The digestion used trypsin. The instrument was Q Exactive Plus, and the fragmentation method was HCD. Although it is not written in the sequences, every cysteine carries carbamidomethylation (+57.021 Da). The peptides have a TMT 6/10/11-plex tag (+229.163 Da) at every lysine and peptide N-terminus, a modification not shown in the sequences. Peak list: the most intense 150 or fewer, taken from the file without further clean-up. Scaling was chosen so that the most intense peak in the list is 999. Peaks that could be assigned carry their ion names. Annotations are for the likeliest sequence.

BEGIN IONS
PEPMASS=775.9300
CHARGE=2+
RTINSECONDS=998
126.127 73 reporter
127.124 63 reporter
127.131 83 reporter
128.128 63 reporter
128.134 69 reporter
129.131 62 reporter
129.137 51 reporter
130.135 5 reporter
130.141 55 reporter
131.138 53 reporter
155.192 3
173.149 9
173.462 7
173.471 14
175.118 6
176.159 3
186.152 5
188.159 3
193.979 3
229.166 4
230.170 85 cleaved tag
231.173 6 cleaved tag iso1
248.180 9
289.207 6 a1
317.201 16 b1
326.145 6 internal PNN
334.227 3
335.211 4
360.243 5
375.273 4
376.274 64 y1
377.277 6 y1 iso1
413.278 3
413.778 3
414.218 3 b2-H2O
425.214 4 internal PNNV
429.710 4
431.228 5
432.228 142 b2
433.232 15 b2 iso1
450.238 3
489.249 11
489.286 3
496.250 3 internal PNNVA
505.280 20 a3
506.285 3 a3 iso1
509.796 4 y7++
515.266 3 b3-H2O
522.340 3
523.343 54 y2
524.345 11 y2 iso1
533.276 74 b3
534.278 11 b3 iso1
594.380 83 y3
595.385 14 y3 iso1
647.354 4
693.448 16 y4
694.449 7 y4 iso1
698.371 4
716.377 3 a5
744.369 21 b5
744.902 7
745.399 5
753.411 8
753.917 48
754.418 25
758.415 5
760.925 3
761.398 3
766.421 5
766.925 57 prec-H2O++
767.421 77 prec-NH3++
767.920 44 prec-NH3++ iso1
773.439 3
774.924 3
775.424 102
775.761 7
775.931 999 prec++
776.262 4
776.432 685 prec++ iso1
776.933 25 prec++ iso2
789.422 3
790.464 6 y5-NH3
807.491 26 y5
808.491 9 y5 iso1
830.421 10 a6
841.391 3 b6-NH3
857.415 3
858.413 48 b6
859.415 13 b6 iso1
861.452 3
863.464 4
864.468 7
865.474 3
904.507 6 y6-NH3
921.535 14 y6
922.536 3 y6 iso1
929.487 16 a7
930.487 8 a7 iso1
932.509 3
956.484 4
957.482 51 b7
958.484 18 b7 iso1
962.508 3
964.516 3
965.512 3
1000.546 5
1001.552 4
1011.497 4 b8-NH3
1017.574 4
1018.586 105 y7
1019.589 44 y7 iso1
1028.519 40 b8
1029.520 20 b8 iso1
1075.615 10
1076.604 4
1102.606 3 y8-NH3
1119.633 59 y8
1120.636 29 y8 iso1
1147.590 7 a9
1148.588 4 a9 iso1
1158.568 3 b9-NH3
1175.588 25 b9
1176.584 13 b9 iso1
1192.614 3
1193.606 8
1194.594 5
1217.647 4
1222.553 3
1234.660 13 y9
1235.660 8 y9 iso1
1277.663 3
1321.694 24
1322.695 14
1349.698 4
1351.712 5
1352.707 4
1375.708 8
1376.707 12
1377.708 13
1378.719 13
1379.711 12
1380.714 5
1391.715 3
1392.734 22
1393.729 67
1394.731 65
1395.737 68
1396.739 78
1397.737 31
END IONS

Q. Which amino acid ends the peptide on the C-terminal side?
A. Lysine [K].

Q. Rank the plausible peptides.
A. SN(deam)TPNNVAFK
Chance of being right: 99%

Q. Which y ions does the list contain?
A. y1, y2, y3, y4, y5, y6, y7, y8 and y9.

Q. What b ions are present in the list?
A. b1, b2, b3, b5, b6, b7, b8 and b9.

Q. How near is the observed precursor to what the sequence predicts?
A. Theoretical m/z 775.9326; mass error -3.3 ppm.

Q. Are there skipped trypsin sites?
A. Missed sites: 0.